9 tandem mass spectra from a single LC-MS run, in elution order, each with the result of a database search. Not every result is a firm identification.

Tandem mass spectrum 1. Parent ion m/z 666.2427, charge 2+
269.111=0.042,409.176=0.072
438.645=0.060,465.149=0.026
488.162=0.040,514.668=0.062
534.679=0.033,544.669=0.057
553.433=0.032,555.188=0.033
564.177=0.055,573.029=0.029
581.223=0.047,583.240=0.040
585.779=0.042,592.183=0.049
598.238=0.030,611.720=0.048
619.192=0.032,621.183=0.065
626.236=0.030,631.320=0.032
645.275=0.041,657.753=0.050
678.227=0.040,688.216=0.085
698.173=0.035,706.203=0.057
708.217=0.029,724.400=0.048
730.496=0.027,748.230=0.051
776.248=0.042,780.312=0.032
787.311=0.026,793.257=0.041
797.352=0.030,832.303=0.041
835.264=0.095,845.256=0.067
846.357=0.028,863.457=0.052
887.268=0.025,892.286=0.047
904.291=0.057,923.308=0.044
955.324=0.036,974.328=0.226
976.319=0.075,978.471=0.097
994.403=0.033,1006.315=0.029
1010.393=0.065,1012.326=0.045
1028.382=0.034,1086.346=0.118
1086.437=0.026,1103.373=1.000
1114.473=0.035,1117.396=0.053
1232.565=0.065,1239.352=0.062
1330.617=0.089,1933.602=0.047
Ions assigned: none made
Proposed peptide: no reliable match

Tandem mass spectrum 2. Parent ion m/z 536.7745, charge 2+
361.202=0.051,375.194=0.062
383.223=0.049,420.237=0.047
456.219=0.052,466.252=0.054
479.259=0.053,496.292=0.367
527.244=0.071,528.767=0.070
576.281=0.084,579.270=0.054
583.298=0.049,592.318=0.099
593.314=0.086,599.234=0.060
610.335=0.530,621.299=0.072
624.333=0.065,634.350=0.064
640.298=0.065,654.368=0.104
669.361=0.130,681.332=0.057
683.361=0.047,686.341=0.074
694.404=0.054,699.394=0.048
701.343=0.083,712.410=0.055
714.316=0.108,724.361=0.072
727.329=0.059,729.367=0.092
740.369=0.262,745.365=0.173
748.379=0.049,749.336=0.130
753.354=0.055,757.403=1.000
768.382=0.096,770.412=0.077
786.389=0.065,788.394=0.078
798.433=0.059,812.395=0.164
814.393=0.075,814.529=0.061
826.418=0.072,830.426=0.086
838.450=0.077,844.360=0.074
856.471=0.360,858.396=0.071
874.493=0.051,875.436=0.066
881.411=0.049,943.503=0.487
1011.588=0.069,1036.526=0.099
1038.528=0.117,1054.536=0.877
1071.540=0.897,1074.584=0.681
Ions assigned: y4 = 496.292, y5 +N = 610.335, y6 +F = 757.403, y7 +V = 856.471, y8 +S = 943.503, b6 = 714.316, y5-NH3 = 593.314, y6-NH3 = 740.369, b8-NH3 = 881.411
Proposed peptide: ESVFNHAIR
Assignment confidence: fairly high
Not ruled out: none in contention
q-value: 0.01 | Order taken from the database: A7-R9

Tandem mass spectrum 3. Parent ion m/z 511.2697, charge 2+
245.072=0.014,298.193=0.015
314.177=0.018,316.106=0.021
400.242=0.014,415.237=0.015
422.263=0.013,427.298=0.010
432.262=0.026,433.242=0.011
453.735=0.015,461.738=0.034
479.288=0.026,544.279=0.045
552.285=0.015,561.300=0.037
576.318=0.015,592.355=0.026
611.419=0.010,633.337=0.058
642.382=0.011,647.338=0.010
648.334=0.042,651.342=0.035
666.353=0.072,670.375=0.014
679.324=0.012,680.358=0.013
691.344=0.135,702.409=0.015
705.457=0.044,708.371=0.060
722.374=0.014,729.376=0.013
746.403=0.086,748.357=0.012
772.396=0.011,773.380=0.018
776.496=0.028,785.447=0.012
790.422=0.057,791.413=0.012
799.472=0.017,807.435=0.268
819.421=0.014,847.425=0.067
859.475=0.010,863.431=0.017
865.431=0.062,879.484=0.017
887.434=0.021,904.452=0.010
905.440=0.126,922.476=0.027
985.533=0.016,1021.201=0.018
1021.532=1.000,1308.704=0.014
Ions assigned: y3 +TRR = 432.262, y4 +E = 561.300, y5 +F = 708.371, y6 +V = 807.435, y7 +D = 922.476, y7^2 = 461.738, b3 +VDV = 314.177, b6 +FET = 691.344, b7 +R = 847.425, y3-NH3 = 415.237, y4-NH3 = 544.279, y6-NH3 = 790.422, y7-H2O = 904.452, y7-NH3 = 905.440, a7 = 819.421, p = 1021.532, y6-NH3 13C = 791.413
Proposed peptide: VDVFETRR
Assignment confidence: high
Not ruled out: none in contention
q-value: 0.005 | Order taken from the database: none
Another precursor seems to contribute: DEALIGKKF (2+), giving b2 = 245.072, b3 = 316.106, y4 = 479.288, y6 = 705.457, y7 = 776.496

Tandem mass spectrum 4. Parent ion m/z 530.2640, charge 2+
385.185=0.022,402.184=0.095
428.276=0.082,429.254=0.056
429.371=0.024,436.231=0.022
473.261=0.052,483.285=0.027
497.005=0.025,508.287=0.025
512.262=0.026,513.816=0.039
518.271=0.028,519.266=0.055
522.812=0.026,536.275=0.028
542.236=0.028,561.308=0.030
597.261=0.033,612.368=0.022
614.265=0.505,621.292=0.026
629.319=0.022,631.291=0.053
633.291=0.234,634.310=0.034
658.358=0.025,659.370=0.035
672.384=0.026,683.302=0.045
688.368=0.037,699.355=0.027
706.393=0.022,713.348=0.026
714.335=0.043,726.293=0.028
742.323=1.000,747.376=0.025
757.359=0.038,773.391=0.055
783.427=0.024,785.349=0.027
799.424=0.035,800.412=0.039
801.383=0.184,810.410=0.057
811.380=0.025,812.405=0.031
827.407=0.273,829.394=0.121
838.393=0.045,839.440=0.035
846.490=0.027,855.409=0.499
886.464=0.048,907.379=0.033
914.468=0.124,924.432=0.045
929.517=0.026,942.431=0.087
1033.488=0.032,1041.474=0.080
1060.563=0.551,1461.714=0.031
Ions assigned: y5 = 561.308, y6 +P = 658.358, y8^2 +RM = 473.261, b3 +NRM = 402.184, b5 +PD = 614.265, b6 +Q = 742.323, b7 +I = 855.409, b8 +S = 942.431, b5-NH3 = 597.261, b7-NH3 = 838.393, b8-H2O = 924.432, a6 = 714.335, a7 = 827.407
Proposed peptide: NRMPDQISV
Assignment confidence: high
Not ruled out: none in contention
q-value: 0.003 | Order taken from the database: R2-M3

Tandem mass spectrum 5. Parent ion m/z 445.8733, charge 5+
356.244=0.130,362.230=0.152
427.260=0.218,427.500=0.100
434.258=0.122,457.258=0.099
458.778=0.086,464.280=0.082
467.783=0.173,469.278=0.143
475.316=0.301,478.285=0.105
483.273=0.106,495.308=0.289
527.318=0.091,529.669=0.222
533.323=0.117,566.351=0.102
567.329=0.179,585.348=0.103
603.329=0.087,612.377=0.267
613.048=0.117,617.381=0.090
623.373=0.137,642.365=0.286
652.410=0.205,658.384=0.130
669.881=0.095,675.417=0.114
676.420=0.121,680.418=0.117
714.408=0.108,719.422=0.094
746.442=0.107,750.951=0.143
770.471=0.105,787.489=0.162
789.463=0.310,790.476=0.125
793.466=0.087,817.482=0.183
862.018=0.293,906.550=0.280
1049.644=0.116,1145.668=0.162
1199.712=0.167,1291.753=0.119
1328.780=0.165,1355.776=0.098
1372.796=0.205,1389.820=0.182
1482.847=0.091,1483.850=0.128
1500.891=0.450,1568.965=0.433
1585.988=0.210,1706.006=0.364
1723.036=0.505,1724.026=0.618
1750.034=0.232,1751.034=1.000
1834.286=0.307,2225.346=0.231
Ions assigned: y3 +SKK = 362.230, y4 +I = 475.316, y5 +H = 612.377, y11 = 1291.753, b6 = 787.489, b7^2 +F = 467.783, b11 = 1372.796, b12 +K = 1500.891, b12^2 = 750.951, b14 +IH = 1751.034, b4-NH3 = 495.308, b5-NH3 = 642.365, b6-NH3 = 770.471, b7-H2O^2 = 458.778, b11-NH3 = 1355.776, b12-H2O = 1482.847, b12-NH3 = 1483.850, a3 = 356.244, a14 = 1723.036, p = 2225.346, internal PGRQK = 567.329, internal PGRQKI = 680.418, a14 13C = 1724.026
Proposed peptide: RRAKFKFPGRQKIHISKK
Assignment confidence: fairly high
Not ruled out: none in contention
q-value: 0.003 | Order taken from the database: R1-K6, P8-Q11, S16-K18

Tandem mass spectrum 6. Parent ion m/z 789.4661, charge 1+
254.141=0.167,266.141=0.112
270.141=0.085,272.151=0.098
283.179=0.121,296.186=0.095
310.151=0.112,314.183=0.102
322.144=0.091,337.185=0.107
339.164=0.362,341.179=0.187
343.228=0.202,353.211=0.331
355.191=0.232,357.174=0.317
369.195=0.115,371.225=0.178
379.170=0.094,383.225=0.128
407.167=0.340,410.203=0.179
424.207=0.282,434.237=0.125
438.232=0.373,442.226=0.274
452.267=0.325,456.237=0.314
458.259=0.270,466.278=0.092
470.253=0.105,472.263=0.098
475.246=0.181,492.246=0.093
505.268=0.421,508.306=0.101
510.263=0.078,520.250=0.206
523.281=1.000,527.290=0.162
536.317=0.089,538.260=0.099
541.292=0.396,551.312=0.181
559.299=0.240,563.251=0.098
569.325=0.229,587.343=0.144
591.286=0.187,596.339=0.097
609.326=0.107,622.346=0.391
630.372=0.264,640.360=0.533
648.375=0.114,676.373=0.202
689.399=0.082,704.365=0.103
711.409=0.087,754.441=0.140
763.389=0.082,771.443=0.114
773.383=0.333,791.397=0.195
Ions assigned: y7 = 676.373, b3 +LAS = 272.151, b4 +V = 371.225, b5 +S = 458.259, b6 +T = 559.299, y6-H2O = 587.343, b4-H2O = 353.211, b6-H2O = 541.292, b7-H2O = 640.360, a4 = 343.228, p-H2O = 771.443
Proposed peptide: LASVSTVL
Assignment confidence: fairly high
Not ruled out: none in contention
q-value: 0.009 | Order taken from the database: A2-S3, V7-L8

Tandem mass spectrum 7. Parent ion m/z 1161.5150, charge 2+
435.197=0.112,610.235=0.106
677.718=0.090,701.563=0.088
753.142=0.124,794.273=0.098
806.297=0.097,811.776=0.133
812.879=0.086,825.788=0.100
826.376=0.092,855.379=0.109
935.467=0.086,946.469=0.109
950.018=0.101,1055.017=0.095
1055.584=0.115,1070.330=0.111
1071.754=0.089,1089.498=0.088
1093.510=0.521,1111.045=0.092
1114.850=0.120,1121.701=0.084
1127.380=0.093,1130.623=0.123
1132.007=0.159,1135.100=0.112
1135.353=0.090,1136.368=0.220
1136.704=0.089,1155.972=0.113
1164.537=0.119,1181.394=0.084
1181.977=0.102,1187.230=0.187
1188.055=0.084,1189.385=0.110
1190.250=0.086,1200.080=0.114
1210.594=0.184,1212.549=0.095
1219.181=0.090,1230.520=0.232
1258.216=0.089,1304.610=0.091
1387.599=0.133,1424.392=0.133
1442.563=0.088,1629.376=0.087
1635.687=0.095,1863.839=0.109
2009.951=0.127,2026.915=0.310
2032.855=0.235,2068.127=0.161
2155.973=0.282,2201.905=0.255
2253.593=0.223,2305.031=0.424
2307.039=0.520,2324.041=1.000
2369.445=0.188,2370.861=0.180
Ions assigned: none made
Proposed peptide: no confident match

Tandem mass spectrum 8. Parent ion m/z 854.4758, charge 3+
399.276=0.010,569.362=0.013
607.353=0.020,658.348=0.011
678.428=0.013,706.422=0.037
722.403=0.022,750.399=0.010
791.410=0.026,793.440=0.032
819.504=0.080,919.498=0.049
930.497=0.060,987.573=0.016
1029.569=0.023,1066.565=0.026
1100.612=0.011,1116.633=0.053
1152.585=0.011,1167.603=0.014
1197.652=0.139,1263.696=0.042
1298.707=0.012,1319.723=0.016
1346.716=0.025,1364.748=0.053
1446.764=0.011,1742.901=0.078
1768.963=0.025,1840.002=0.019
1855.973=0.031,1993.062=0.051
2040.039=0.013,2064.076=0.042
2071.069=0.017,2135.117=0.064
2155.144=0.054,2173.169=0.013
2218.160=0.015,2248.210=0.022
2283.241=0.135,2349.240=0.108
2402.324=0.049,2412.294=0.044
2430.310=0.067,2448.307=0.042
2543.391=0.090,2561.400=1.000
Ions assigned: y6 = 722.403, y7 +A = 793.440, y8 +H = 930.497, y9 +V = 1029.569, y10 +A = 1100.612, y11 +P = 1197.652, y12 +T = 1298.707, y16 = 1742.901, y17 +L = 1855.973, y18 +H = 1993.062, y19 +A = 2064.076, y20 +A = 2135.117, y21 +L = 2248.210, y22 +T = 2349.240, y23 +V = 2448.307, b6 = 569.362, b7 +H = 706.422, b8 +L = 819.504, b11 +PAE = 1116.633, b12 +F = 1263.696, b13 +T = 1364.748, b17 = 1768.963, b18 +A = 1840.002, b21 +SLD = 2155.144, b22 +K = 2283.241, b23 +F = 2430.310, y17-H2O^2 = 919.498, b23-H2O = 2412.294, a7 = 678.428, a23 = 2402.324, p = 2561.400
Proposed peptide: LVTLAAHLPAEFTPAVHASLDKFL
Assignment confidence: high
Not ruled out: none in contention
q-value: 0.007 | Order taken from the database: P9-E11, S19-D21

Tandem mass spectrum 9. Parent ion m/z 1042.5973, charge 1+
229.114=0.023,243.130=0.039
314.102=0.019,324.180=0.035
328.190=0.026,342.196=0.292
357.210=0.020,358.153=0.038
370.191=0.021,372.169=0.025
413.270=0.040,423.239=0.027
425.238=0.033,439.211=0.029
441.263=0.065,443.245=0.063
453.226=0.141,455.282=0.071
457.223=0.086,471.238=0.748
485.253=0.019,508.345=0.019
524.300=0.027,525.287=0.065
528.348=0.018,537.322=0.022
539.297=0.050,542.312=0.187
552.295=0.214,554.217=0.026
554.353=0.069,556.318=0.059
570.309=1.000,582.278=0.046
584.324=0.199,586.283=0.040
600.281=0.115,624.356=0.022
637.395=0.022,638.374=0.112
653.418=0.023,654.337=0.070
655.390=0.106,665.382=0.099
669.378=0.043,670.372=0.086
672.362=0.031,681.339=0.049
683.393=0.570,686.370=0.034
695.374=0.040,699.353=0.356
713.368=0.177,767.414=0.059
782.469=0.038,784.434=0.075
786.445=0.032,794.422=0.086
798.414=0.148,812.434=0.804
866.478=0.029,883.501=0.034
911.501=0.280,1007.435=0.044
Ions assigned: b2 +EV = 229.114, b3 +I = 342.196, b4 +E = 471.238, b5 +V = 570.309, b6 +L = 683.393, b7 +E = 812.434, b8 +V = 911.501, y4-H2O = 455.282, y5-H2O = 554.353, b4-H2O = 453.226, b5-H2O = 552.295, b6-H2O = 665.382, b7-H2O = 794.422, a4 = 443.245, a5 = 542.312, a6 = 655.390, a7 = 784.434, a8 = 883.501, internal IE = 243.130, internal VIEV = 441.263
Proposed peptide: EVIEVLEVL
Assignment confidence: fairly high
Not ruled out: none in contention
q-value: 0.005 | Order taken from the database: E1-V2

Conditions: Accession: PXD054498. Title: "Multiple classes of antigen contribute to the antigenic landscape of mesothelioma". Species: Homo sapiens. Sample conditions: material: pleural effusion cells; clinical group: epithelioid malignant pleural mesothelioma; extract: HLA class I peptides (W6/32 immunoprecipitation). The peptides were analyzed without enzymatic digestion. Instrument: Bruker Daltonics timsTOF series.